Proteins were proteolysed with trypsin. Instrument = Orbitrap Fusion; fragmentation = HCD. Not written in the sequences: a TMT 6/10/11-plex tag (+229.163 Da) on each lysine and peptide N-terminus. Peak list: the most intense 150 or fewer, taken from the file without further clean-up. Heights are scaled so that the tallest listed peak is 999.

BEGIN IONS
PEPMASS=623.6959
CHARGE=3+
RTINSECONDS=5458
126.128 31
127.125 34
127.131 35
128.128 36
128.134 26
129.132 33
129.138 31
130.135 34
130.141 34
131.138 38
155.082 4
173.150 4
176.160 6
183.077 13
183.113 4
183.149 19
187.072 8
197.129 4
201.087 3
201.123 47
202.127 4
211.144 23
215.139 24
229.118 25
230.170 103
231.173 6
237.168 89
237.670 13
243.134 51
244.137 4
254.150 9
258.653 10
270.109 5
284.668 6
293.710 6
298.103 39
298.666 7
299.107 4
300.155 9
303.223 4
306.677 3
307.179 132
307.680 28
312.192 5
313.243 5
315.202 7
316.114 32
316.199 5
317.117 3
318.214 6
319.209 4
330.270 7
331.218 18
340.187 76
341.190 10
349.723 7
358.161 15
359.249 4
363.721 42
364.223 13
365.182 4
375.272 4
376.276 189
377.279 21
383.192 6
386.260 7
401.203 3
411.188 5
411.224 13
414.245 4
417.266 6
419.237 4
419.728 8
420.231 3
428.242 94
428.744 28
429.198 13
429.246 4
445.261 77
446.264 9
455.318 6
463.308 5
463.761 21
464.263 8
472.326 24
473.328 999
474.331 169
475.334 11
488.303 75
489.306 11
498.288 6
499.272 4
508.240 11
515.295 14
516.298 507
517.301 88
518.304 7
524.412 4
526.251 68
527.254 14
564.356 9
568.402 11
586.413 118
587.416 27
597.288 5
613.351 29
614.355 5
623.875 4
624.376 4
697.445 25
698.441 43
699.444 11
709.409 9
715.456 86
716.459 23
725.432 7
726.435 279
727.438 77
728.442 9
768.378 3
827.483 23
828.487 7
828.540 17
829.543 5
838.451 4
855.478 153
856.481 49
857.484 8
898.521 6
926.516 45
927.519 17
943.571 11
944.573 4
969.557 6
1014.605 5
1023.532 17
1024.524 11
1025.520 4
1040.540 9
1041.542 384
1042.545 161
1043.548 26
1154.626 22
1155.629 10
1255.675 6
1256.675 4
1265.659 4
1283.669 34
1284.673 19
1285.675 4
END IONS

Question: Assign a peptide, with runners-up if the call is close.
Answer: TNAPLEADLELPK [very strong]

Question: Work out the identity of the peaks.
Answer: 376.276 is y1, 473.328 is y2, 237.168 is y2²⁺, 586.413 is y3, 293.710 is y3²⁺, 715.456 is y4, 828.540 is y5, 943.571 is y6, 1014.605 is y7, 331.218 is b1, 445.261 is b2, 516.298 is b3, 613.351 is b4, 726.435 is b5, 855.478 is b6, 926.516 is b7, 1041.542 is b8, 1154.626 is b9, 1283.669 is b10, 359.249 is y1-NH3, 455.318 is y2-H2O, 568.402 is y3-H2O, 697.445 is y4-H2O, 498.288 is b3-H2O, 499.272 is b3-NH3, 709.409 is b5-NH3, 838.451 is b6-NH3, 1023.532 is b8-H2O, 1265.659 is b10-H2O, 303.223 is a1, 417.266 is a2, 488.303 is a3, 698.441 is a5, 827.483 is a6, 898.521 is a7, 1255.675 is a10, 183.077 is int EA-H2O, 183.149 is int PL-CO, 187.072 is int AD, 201.087 is int EA, 201.123 is int DL-CO, 211.144 is int PL, 215.139 is int LE-CO, 229.118 is int DL, 243.134 is int LE, 298.103 is int EAD-H2O, 300.155 is int ADL, 316.114 is int EAD, 340.187 is int PLE, 358.161 is int DLE, 411.224 is int APLE, 429.198 is int LEAD, 526.251 is int PLEAD, 230.170 is whole tag, 126.128 is reporter, 127.125 is reporter, 127.131 is reporter, 128.128 is reporter, 128.134 is reporter, 129.132 is reporter, 129.138 is reporter, 130.135 is reporter, 130.141 is reporter, 131.138 is reporter, 202.127 is int DL-CO isotope, 231.173 is whole tag isotope, 237.670 is y2²⁺ isotope, 244.137 is int LE isotope, 299.107 is int EAD-H2O isotope, 317.117 is int EAD isotope, 341.190 is int PLE isotope, 377.279 is y1 isotope, 446.264 is b2 isotope, 474.331 is y2 isotope, 475.334 is y2 2nd isotope, 489.306 is a3 isotope, 517.301 is b3 isotope, 518.304 is b3 2nd isotope, 527.254 is int PLEAD isotope, 587.416 is y3 isotope, 614.355 is b4 isotope, 699.444 is a5 isotope, 716.459 is y4 isotope, 727.438 is b5 isotope, 728.442 is b5 2nd isotope, 828.487 is a6 isotope, 829.543 is y5 isotope, 856.481 is b6 isotope, 857.484 is b6 2nd isotope, 927.519 is b7 isotope, 944.573 is y6 isotope, 1042.545 is b8 isotope, 1043.548 is b8 2nd isotope, 1155.629 is b9 isotope, 1256.675 is a10 isotope, 1284.673 is b10 isotope, 1285.675 is b10 2nd isotope